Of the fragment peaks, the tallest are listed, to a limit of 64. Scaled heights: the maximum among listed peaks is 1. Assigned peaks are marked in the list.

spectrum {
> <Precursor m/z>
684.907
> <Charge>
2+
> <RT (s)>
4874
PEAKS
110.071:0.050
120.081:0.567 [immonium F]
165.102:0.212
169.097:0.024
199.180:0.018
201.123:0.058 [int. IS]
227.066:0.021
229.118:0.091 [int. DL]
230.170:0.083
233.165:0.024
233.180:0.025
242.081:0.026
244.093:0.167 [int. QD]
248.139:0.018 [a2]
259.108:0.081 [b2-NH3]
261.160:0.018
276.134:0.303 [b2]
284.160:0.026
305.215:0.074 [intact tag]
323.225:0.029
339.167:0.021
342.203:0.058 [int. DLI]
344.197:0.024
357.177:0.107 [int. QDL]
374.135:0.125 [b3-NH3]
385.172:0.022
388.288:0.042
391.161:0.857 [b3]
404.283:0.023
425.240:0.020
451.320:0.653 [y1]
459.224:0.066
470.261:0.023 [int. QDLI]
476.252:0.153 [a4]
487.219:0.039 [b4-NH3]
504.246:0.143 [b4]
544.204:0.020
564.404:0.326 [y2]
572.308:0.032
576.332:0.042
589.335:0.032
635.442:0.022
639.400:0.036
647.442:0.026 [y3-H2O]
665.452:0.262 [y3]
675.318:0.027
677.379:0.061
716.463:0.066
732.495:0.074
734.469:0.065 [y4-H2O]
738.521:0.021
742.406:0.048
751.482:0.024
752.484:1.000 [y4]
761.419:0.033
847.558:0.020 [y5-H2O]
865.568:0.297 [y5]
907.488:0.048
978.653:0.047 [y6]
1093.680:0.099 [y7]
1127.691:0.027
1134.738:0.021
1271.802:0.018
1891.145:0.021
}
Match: FQDLISTIK(tmtpro)
Assignment confidence: 0.99
Explained intensity: 80%; Backbone bonds with an ion: 7 of 8; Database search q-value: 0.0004; Source protein: SLIT-ROBO Rho GTPase activating protein 3 (Srgap3, A0A8I6GHT9); Location: 602-610; Neutral mass: 1367.799 Da; Stretches of unproven order: F1-Q2

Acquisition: This one is from Rattus norvegicus. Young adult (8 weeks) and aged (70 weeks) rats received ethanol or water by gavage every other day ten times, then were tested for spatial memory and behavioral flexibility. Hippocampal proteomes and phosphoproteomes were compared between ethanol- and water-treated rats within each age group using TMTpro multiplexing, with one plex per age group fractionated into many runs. Sample details: material: hippocampus; time: young adult (8 weeks old at start); tmt mix: ethanol gavage and water gavage rats; fraction: 6. Proteolysis was carried out with trypsin. Source instrument: Q Exactive HF.